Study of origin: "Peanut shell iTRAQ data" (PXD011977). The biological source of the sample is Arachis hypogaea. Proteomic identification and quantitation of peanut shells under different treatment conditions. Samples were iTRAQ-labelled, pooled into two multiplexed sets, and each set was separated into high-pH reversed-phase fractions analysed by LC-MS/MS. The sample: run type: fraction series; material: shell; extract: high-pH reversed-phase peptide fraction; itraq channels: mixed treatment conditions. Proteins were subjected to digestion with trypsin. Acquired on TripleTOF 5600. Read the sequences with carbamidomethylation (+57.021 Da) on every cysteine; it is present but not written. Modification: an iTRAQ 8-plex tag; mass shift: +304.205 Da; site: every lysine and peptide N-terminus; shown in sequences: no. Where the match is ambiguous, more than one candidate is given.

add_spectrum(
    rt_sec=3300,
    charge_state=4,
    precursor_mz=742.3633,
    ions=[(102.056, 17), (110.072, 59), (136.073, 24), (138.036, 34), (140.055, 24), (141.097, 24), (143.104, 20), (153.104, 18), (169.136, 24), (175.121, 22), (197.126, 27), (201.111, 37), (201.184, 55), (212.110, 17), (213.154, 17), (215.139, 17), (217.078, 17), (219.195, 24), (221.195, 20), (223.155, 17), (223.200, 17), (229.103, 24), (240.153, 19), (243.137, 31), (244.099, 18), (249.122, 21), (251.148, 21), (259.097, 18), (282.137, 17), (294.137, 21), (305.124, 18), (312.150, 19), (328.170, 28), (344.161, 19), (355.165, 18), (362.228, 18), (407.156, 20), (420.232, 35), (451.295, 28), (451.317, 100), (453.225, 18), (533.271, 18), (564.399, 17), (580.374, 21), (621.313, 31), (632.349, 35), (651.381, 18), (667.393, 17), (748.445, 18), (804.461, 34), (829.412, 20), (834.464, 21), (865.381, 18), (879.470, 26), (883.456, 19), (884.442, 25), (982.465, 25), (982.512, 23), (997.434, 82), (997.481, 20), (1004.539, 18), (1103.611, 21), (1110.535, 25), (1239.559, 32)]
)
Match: DSNFDNLEILYDQISEDAEK
Estimated confidence: 90%
Monoisotopic mass: 2965.4654 Da
Precursor mass error: -13.9 ppm
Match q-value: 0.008
Neutral mass: 2965.424 Da
Order not shown by the fragments: S2-N3, F4-N6, I9-I14, S15-E19
Assignments:
immonium E: 102.056
immonium Y: 136.073
int(YDQ): 407.156
b1+: 420.232
y1+: 451.317
b3+: 621.313
y6+: 982.512
b6+: 997.434
b7+: 1110.535
b8+: 1239.559